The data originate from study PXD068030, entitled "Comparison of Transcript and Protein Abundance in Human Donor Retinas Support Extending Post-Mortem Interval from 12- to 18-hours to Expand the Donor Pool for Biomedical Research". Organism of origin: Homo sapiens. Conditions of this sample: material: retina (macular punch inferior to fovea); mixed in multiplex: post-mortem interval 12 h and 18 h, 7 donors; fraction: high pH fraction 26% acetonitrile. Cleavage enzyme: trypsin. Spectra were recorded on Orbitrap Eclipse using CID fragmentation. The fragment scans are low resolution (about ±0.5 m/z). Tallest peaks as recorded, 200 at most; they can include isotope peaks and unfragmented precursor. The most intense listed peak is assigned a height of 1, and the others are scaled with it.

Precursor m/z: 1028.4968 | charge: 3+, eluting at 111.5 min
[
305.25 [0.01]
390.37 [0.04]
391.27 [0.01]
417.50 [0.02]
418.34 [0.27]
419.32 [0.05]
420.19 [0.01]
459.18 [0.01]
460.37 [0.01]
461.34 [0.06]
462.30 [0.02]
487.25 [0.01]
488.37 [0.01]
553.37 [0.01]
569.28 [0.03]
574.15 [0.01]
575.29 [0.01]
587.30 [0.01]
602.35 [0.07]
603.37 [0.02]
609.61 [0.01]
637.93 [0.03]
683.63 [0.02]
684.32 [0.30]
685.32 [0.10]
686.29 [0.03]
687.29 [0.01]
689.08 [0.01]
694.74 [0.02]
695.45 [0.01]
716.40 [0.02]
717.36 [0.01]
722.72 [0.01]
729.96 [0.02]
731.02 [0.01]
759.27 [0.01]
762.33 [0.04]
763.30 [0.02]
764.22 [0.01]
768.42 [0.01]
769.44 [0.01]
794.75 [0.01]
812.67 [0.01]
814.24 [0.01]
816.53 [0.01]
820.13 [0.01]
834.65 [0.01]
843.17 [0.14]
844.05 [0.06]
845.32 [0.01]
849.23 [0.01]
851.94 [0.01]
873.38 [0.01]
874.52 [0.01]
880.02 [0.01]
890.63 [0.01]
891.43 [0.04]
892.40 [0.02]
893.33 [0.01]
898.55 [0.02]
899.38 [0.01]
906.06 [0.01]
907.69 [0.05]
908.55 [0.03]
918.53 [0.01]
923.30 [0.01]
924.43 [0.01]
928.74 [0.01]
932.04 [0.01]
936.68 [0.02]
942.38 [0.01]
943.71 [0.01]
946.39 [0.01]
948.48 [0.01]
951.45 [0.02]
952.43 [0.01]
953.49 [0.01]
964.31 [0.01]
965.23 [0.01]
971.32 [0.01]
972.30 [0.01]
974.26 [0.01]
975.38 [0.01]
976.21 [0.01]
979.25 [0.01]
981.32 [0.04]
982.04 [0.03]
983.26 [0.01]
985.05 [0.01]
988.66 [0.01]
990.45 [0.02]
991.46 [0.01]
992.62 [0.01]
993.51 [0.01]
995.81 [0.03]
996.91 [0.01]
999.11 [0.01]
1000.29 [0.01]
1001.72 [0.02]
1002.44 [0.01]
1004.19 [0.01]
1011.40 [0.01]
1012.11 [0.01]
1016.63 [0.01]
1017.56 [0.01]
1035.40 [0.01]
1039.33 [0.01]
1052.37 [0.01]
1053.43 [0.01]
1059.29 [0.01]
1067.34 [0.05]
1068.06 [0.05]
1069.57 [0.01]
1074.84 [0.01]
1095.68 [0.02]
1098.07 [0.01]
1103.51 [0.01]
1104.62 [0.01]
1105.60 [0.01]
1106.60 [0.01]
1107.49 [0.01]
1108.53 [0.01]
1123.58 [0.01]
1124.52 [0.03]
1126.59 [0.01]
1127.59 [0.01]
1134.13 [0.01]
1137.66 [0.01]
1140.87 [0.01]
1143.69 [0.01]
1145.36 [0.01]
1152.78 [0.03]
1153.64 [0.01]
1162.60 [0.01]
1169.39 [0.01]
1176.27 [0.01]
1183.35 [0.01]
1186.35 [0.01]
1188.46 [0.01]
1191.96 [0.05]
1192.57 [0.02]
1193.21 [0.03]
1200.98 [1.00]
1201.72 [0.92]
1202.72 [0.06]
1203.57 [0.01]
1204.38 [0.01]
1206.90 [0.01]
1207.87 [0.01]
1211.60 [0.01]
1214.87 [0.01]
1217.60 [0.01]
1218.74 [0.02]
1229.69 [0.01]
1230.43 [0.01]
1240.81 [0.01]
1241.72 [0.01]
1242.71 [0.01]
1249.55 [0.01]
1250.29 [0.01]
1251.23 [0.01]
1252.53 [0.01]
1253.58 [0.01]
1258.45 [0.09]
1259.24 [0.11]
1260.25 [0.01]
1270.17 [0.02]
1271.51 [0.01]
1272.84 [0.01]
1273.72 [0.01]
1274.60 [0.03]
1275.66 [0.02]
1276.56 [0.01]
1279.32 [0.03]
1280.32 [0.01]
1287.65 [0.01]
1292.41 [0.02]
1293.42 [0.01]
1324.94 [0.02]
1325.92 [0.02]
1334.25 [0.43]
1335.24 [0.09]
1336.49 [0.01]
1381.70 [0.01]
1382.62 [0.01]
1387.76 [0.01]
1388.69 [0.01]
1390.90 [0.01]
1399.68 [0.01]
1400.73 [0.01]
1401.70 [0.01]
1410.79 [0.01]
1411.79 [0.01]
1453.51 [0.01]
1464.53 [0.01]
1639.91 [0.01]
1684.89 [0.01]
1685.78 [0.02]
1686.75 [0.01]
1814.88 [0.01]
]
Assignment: (+304.21)-IC(+47.98)DPGLTAFEPEALGNLVEGMDFHR
Probability: 0.90
Calculated mass: 3082.4701 Da | Matched intensity: 40% | Bond coverage: 10 of 24 | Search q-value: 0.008 | Protein match: Calcium/calmodulin-dependent protein kinase type II subunit delta (CAMK2D, Q13557) | Position in protein: 372-396 | Species: Homo sapiens | Neutral mass: 3082.469 Da
Ions assigned: 1200.98 y22++, 684.32 b3+, 418.34 b1+, 843.17 y15++, 685.32 b3+ isotope, 1258.45 y23++, 907.69 y16++, 419.32 b1+ isotope, 1067.34 y19++, 981.32 y17++, 891.43 y7+, 390.37 a1+, 762.33 y6+, 637.93 y11++, 1274.60 y11+, 982.04 b16-H2O++, 569.28 b2+, 892.40 y7+ isotope, 763.30 y6+ isotope, 1275.66 y11+ isotope